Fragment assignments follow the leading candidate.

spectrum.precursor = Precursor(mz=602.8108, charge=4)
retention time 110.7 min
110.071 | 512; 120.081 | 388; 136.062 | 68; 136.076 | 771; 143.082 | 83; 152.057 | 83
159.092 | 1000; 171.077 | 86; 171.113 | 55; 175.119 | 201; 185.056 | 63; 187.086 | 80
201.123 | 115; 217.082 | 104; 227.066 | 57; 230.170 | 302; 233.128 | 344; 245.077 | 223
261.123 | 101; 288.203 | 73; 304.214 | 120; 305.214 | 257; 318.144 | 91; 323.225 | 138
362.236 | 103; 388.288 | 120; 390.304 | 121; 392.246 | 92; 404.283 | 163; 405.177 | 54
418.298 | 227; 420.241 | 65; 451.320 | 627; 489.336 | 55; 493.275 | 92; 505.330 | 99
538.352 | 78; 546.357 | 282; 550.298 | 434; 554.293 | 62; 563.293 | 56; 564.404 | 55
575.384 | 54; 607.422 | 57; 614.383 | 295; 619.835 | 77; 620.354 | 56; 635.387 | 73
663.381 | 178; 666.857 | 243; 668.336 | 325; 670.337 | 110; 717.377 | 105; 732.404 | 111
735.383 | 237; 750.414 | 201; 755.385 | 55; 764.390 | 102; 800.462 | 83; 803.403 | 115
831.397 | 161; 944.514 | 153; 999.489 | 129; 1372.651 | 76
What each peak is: 175.119 y1 +R, 607.422 y2 +K(tmtpro), 304.214 y2++, 563.293 y6++, 619.835 y7++ +I, 764.390 y10++ +GTM, 362.236 b1 +(tmtpro)-G, 493.275 b2 +M, 550.298 b3 +G, 663.381 b4 +L, 750.414 b5 +S, 554.293 y6-H2O++, 755.385 y10-H2O++, 732.404 b5-H2O, 635.387 a4, 159.092 immonium W, 305.214 cleaved tag
Best candidate: (tmtpro)-GMGLSMGTMIC(cam)GWDK(tmtpro)R [99%]
Modified residues: a TMTpro tag on the N-terminus, carbamidomethylation on C11 and a TMTpro tag on K15
Molecular formula: C90[13C]14H172N24[15N]4O28S4
Mass error: +0.5 ppm
Share of listed intensity explained: 29%
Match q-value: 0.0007
Organism: Homo sapiens
Neutral mass: 2407.214 Da
Order not fixed by the main ion series: G7-M9, C11-D14

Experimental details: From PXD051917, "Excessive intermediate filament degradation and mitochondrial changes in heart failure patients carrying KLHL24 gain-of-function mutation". Source organism: Homo sapiens. The sample was digested using trypsin. Measured on Orbitrap Exploris 480 (HCD).